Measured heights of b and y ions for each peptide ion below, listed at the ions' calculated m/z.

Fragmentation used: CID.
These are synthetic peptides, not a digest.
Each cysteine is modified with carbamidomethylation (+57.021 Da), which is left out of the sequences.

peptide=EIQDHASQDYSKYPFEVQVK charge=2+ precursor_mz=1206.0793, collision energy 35
374.24 5 y3
473.31 14 y4
602.35 5 y5
623.28 5 b5
694.32 9 b6
701.82 3 b12(2+)
749.42 2 y6
751.88 1 y12(2+)
781.35 6 b7
846.47 67 y7
859.43 3 y14(2+)
894.94 1 y15(2+)
905.41 1 b15(2+)
909.41 8 b8
963.47 100 y16(2+)
1009.54 36 y8
1019.46 7 b17(2+)
1020.99 11 y17(2+)
1024.43 30 b9
1083.49 18 b18(2+)
1085.02 6 y18(2+)
1133.03 20 b19(2+)
1137.63 9 y9
1141.56 12 y19(2+)
1187.50 28 b10
1224.66 12 y10
1274.53 7 b11
1387.73 37 y11
1402.62 19 b12
1502.75 12 y12
1565.69 7 b13
1630.81 4 y13
1717.84 13 y14
1788.88 7 y15
1809.81 3 b15
1925.94 1 y16
1938.85 6 b16

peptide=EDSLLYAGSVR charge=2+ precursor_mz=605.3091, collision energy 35
175.12 1 y1
245.08 1 b2
274.19 3 y2
332.11 3 b3
361.22 9 y3
418.24 42 y4
445.19 5 b4
483.27 2 y9(2+)
489.28 61 y5
540.79 41 y10(2+)
558.28 31 b5
652.34 100 y6
721.34 13 b6
765.43 35 y7
792.38 17 b7
849.40 6 b8
878.51 5 y8
936.43 2 b9
965.54 9 y9
1035.50 2 b10

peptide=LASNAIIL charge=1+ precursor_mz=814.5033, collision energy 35
358.27 1 y3
386.20 6 b4
429.31 3 y4
457.24 15 b5
570.32 79 b6
630.38 6 y6
683.41 100 b7
701.42 7 y7

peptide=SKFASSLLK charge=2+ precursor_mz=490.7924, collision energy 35
216.13 22 b2
260.20 1 y2
304.66 1 b6(2+)
363.20 10 b3
434.24 4 b4
447.28 5 y8(2+)
460.31 2 y4
547.34 8 y5
618.38 30 y6
721.39 2 b7
765.45 100 y7
834.47 6 b8